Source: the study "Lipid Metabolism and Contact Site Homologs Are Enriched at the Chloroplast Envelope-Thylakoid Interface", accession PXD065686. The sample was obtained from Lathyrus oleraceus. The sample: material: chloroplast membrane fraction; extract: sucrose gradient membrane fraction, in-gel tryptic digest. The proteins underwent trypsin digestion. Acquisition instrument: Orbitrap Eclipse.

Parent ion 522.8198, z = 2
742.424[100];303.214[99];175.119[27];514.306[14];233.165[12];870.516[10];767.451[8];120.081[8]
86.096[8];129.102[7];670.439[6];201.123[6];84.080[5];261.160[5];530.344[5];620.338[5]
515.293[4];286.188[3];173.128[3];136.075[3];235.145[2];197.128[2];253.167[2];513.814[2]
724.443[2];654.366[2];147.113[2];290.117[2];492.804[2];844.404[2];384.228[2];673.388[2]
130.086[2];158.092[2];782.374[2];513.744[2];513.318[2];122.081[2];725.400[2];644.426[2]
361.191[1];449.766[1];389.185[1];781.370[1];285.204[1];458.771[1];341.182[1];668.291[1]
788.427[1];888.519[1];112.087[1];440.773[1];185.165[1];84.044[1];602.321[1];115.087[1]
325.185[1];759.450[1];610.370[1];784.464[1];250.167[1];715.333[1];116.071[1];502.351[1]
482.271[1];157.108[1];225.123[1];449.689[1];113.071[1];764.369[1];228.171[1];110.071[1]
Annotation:
* 84.080 = imm K-NH3
* 86.096 = imm L/I
* 112.087 = imm R-NH3
* 120.081 = imm F
* 157.108 = y1-H2O
* 158.092 = y1-NH3
* 175.119 = y1
* 233.165 = a2
* 261.160 = b2
* 285.204 = y2-H2O
* 286.188 = y2-NH3
* 303.214 = y2
* 341.182 = PDK internal
* 384.228 = y6-NH3(2+)
* 440.773 = y7-NH3(2+)
* 482.271 = IRPD internal
* 502.351 = a4
* 513.318 = b4-NH3
* 513.814 = p-H2O(2+)
* 514.306 = p-NH3(2+)
* 515.293 = y4
* 530.344 = b4
* 610.370 = b5-NH3
* 654.366 = y5-NH3
* 725.400 = b6-NH3
* 742.424 = b6
* 767.451 = y6-NH3
* 870.516 = b7
Peptide call: FIIRPDKR
Confidence: very strong
Modifications: none; Intensity explained: 80%; Cleavages seen: 4 of 7; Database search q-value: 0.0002; Source protein: GST N-terminal domain-containing protein (KIW84_062223, A0A9D4W6H8); Observed mass: 1043.625 Da; Order taken from the database: F1-I2, I3-R4, P5-D6